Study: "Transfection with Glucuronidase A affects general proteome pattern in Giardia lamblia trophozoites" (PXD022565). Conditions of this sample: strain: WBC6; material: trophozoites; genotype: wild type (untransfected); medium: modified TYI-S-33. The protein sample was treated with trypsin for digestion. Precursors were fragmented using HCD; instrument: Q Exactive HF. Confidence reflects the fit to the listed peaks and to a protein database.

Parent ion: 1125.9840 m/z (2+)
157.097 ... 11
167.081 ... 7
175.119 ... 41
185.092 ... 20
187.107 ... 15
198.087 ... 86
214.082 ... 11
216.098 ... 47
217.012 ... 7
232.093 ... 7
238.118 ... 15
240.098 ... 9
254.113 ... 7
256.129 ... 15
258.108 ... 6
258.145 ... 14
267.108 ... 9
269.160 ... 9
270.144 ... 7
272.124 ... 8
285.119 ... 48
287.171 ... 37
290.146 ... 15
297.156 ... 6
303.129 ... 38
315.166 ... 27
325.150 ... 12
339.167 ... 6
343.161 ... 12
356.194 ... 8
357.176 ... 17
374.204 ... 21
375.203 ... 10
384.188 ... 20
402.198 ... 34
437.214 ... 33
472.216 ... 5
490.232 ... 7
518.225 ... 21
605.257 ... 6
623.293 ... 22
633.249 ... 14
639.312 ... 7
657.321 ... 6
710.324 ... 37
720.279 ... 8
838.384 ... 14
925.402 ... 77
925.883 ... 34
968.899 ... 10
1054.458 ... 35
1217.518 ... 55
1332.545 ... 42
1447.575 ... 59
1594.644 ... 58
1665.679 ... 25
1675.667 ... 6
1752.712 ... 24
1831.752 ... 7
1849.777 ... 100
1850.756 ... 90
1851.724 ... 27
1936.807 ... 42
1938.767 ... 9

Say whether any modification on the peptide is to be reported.
No, there is none to report.

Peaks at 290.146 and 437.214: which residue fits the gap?
The spacing of 147.068 matches phenylalanine (F), whose residue mass is 147.068.

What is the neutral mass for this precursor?
It comes to 2249.953 Da, via (m/z − 1.00728) × 2.

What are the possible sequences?
#1 GSAVSPSAFDDYESQSWFDR 0.99

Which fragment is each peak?
ion	m/z
y(15)	1849.777
b(3)-H2O	198.087
y(11)	1447.575
y(12)	1594.644
y(9)	1217.518
internal SQS-H2O	285.119
b(3)	216.098
y(10)	1332.545
y(16)	1936.807
y(1)	175.119
internal SQS	303.129
a(4)	287.171
y(5)	710.324
y(8)	1054.458
b(5)	402.198
y(3)	437.214
b(4)	315.166
y(13)	1665.679
y(14)	1752.712
y(4)	623.293
a(5)	374.204
internal PSAFD	518.225
internal SP	185.092
b(5)-H2O	384.188
internal VS	187.107
y(2)	290.146
internal PSA	256.129
internal PSA-H2O	238.118
y(6)	838.384
internal SAV	258.145
internal PSAFDD	633.249
internal SPSA	343.161
internal SP-CO	157.097
y(16) 2+	968.899
internal SPS	272.124
internal SP-H2O	167.081
b(8)-H2O	639.312
internal SPS-H2O	254.113
y(15)-H2O	1831.752
b(4)-H2O	297.156
b(8)	657.321

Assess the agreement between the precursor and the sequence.
That is an error of +1.5 ppm, since the calculated m/z is 1125.9824.

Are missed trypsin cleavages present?
No.

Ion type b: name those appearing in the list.
b3, b4, b5 and b8.